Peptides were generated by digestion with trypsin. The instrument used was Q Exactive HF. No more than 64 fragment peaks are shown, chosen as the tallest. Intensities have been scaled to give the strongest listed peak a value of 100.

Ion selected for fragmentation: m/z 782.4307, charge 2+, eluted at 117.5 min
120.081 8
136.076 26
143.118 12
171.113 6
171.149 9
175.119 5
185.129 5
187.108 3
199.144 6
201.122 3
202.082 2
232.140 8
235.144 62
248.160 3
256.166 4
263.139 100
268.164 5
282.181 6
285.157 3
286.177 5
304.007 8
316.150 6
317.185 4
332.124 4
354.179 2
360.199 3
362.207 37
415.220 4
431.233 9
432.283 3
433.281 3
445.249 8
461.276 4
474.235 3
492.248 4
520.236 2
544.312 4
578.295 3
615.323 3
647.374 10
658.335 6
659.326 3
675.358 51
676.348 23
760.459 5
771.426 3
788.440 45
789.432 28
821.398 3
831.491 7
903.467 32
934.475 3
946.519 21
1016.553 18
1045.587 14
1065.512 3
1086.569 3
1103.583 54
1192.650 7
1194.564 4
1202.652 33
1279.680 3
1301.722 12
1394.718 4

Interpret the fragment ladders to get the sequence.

Precursor m/z = 782.4307, charge = 2+, neutral mass = 1562.847 Da.

y ladder as read from the C-terminus, with water plus a proton (19.018) as the base:
y1 175.119: +156.101 = R
y2 232.140: +57.021 = G
y3 360.199: +128.059 = Q
y4 431.233: +71.034 = A
y6 675.358: +244.125 = perhaps F + P, or L/I + M (order unknown)
y7 788.440: +113.082 = L/I
y8 903.467: +115.027 = D
y9 1016.553: +113.086 = L/I
y10 1103.583: +87.030 = S
y11 1202.652: +99.069 = V
y12 1301.722: +99.070 = V
Difference between MH+ and the last y ion: 262.13 = perhaps V + Y (order unknown)

b ladder from the N-terminus, baseline proton = 1.007:
b2 263.139: +262.132 = perhaps V + Y (order unknown)
b3 362.207: +99.068 = V
b4 461.276: +99.069 = V

That gives <262.132>VVSLDL<244.125>AQGR; these steps do not settle the rest. Each L may be isoleucine.

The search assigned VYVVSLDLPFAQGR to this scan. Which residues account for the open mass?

262.132 Da is VY, whose residues add up to 262.132.
244.125 Da is PF, whose residues add up to 244.121.
Peptide mass: 1562.846 Da (calculated).

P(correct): 99%
Ion assignments:
  175.119 y_1
  232.140 y_2
  360.199 y_3
  431.233 y_4
  675.358 y_6
  788.440 y_7
  903.467 y_8
  1016.553 y_9
  1103.583 y_10
  1202.652 y_11
  1301.722 y_12
  263.139 b_2
  362.207 b_3
  461.276 b_4
  658.335 y_6-NH3
  235.144 a_2
  433.281 a_4
  171.149 int(VV-CO)
  187.108 int(VS)
  199.144 int(VV)
  201.122 int(SL)
  268.164 int(VVS-H2O)
  286.177 int(VVS)
  316.150 int(SLD)
  415.220 int(VSLD)
  120.081 imm. F
  136.076 imm. Y